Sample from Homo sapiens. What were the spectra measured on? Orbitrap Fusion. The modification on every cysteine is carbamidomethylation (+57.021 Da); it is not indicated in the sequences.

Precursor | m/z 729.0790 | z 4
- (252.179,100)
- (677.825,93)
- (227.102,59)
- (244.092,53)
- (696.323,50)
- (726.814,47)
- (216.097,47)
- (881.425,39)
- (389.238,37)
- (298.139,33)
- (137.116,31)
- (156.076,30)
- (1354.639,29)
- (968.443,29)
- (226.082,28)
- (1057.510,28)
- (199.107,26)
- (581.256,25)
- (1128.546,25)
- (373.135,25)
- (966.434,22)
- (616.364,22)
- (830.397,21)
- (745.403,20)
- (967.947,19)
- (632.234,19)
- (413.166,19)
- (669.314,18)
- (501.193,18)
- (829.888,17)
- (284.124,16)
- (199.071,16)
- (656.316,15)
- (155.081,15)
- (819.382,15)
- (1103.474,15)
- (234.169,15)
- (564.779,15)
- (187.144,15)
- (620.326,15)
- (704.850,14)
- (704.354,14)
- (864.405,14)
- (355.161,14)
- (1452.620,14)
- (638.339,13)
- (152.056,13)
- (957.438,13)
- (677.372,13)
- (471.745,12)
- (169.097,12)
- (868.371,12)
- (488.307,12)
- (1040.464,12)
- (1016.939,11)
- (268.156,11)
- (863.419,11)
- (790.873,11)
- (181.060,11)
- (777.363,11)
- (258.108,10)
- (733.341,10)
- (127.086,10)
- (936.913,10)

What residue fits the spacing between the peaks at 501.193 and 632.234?
Delta = 131.041; match: methionine (M) (residue mass 131.040).

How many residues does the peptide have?
Its length is 25 residues.

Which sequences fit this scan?
NEEQMK[Label:13C(6)15N(2)]LPAEGPEPEADS[Phospho]QEQVHPK[Label:13C(6)15N(2)] - secure, 99%

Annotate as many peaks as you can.
mz,ion
127.086,internal GP-CO
137.116,y1-H2O
155.081,internal GP
169.097,internal PA
199.107,internal PE-CO
216.097,a2
226.082,b2-H2O
227.102,internal PE
234.169,y2-H2O
244.092,b2
252.179,y2
258.108,internal EQ
268.156,internal MK[Label:13C(6)15N(2)]
284.124,internal EGP
298.139,internal PAE
355.161,internal PAEG
373.135,b3
389.238,y3
413.166,internal EGPE
471.745,y8-H3PO4^2
488.307,y4
501.193,b4
564.779,y10-H3PO4^2
581.256,internal PAEGPE
616.364,y5
632.234,b5
677.825,y12-H3PO4^2
726.814,y12^2
745.403,y6
790.873,y14-H3PO4^2
819.382,y15-H3PO4^2
863.419,b7-H2O
864.405,b7-NH3
868.371,y15^2
881.425,b7
967.947,y18-H3PO4^2
968.443,y18-H3PO4^2 isotope
1016.939,y18^2
1040.464,y8
1057.510,y9-H3PO4
1128.546,y10-H3PO4
1354.639,y12-H3PO4
1452.620,y12

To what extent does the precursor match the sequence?
The computed m/z is 729.0790; the error is therefore 0.0 ppm.